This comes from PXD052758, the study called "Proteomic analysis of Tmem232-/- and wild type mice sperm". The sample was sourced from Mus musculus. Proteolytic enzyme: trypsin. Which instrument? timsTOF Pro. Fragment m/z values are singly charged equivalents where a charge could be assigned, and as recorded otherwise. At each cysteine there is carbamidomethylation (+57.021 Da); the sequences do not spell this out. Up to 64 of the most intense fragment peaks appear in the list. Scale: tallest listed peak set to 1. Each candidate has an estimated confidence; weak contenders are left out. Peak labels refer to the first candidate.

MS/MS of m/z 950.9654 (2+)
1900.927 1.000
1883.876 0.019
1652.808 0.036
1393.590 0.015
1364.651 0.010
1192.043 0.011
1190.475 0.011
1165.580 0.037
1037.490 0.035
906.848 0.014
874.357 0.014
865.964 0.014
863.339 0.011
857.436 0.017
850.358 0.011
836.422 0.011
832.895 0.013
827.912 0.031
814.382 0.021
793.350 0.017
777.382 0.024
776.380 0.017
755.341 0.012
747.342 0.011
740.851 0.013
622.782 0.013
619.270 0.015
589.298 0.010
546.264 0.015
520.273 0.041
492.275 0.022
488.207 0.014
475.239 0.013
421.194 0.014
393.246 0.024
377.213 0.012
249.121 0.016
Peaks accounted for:
| m/z | ion |
|---|---|
| 393.246 | y3 +FVK |
| 1037.490 | y9 |
| 1165.580 | y10 +K |
| 740.851 | y13++ +VSE |
| 776.380 | y14++ +A |
| 1652.808 | y15 +T |
| 249.121 | b2 +TF |
| 520.273 | b5 +TAV |
| 589.298 | b6-H2O |
| 492.275 | a5 |
| 1900.927 | precursor |
Sequence: TFTAVSEKDNQEGTFVK, good
Modifications: none; Chemical formula: C83H129N21O30; Theoretical neutral mass: 1899.9214 Da; Precursor mass error: -2.7 ppm; Matched intensity: 76%; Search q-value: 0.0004; Protein: Bleomycin hydrolase (Blmh, Q8R016); Residues: 375-391; Protein's organism: Mus musculus